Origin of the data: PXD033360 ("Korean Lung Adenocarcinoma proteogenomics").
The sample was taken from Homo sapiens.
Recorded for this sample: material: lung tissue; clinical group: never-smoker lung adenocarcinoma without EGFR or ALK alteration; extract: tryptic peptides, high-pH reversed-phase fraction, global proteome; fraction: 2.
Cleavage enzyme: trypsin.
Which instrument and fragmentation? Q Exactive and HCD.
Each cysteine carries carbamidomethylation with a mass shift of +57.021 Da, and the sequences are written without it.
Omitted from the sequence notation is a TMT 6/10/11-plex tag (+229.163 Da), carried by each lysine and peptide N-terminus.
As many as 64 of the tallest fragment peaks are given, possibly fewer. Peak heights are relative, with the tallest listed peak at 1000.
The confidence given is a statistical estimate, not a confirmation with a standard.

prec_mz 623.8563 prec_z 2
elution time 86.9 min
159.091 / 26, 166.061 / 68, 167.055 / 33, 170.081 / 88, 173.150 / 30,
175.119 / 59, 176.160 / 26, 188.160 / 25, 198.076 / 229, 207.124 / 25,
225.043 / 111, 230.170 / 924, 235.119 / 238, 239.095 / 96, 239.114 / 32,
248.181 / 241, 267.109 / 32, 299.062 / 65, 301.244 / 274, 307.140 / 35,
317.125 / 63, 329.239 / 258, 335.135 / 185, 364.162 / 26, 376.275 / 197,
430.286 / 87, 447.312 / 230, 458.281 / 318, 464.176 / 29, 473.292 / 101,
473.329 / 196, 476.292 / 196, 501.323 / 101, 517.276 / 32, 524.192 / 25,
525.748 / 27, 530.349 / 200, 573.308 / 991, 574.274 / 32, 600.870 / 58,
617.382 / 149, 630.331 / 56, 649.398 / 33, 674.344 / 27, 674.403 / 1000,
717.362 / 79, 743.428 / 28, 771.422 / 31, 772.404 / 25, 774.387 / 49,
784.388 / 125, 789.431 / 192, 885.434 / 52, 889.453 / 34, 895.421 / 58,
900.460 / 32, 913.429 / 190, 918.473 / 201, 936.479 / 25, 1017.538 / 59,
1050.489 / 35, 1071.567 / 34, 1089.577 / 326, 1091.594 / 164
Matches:
* VEN(deam)GSGPK - very high
Modifications: deamidation on N3 | Monoisotopic mass: 1245.6971 Da | Precursor error: +0.8 ppm | Share of listed intensity explained: 58% | Backbone bonds with an ion: 7 of 7 | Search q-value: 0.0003 | From protein: Basement membrane-specific heparan sulfate proteoglycan core protein (HSPG2, P98160) | Protein positions: 2119-2126 | Precursor neutral mass: 1245.698 Da | Residues whose order the peaks leave open: none
Assigned peaks:
230.170  whole tag
301.244  a1
329.239  b1
376.275  y1
430.286  a2
458.281  b2
473.329  y2
530.349  y3
573.308  b3
617.382  y4
630.331  b4
674.403  y5
717.362  b5
771.422  y6-H2O
772.404  y6-NH3
774.387  b6
789.431  y6
900.460  y7-H2O
918.473  y7